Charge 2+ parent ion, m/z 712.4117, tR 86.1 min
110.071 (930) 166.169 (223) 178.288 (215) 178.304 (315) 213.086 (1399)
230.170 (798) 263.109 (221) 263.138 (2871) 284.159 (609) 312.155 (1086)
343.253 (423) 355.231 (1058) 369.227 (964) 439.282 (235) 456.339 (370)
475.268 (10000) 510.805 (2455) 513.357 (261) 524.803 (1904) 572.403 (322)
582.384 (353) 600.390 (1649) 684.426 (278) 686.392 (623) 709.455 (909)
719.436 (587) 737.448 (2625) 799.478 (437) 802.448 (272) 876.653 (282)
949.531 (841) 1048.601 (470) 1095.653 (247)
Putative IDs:
* (+229.16)-LIGSHPDVLPF - confident
Modified residues: a TMT 6/10/11-plex tag on the N-terminus
Error: +1.0 ppm
Bonds covered: 8 of 10
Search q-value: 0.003
Species: Mus musculus
Observed mass: 1422.809 Da
Specificity: one end was not made by the enzyme
Order taken from the database: P6-D7, P10-F11
Fragment matches: immonium H = 110.071, internal PD = 213.086, tag ion = 230.170, y2 = 263.138, internal PDV = 312.155, b1 = 343.253, b5++ = 369.227, b2 = 456.339, b7++ = 475.268, b3 = 513.357, b8++ = 524.803, b4-H2O = 582.384, b4 = 600.390, a5 = 709.455, b5-H2O = 719.436, b5 = 737.448, b7 = 949.531, b8 = 1048.601

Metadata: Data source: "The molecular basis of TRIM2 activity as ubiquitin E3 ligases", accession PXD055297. Species in the dataset: Homo sapiens and Mus musculus. Recorded for this sample: method: TMT isobaric labelling, high pH reversed-phase fractionation, nanoLC-MS/MS DDA; fraction: fraction 3. Proteins were cut into peptides with trypsin. Peptide fragmentation: HCD.